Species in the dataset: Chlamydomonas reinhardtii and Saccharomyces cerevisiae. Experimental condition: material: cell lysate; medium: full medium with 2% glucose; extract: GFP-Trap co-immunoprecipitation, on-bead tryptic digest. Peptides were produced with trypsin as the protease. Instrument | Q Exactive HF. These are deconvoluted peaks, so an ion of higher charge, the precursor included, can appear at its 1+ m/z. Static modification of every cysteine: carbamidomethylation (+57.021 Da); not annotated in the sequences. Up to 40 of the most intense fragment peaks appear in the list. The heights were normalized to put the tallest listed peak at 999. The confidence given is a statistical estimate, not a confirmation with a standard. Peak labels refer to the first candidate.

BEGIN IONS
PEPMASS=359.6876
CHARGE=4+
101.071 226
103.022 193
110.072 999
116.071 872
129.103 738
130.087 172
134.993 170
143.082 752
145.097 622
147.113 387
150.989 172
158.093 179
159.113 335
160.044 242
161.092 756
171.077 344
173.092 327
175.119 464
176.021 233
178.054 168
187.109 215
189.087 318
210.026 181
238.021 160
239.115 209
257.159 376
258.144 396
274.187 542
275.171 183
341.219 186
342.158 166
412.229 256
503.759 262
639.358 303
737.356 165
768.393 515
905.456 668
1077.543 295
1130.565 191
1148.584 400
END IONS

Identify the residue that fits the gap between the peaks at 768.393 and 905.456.
The residue matching the gap of 137.063 is histidine (H), residue mass 137.059.

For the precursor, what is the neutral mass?
That works out to 1434.721 Da: (m/z − 1.00728) × 4.

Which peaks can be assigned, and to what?
ion	m/z
imm(Q)	101.071
imm(H)	110.072
y_1-H2O	129.103
y_1-NH3	130.087
y_1	147.113
a_2	159.113
b_2	187.109
y_2-H2O	257.159
y_2-NH3	258.144
y_2	275.171
y_3	412.229
y_8 2+	503.759
y_5	639.358
y_6	768.393
y_7	905.456
y_9	1077.543
y_10-H2O	1130.565
y_10	1148.584

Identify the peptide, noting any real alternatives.
VSTAATHENIHQK
How sure: high, 99%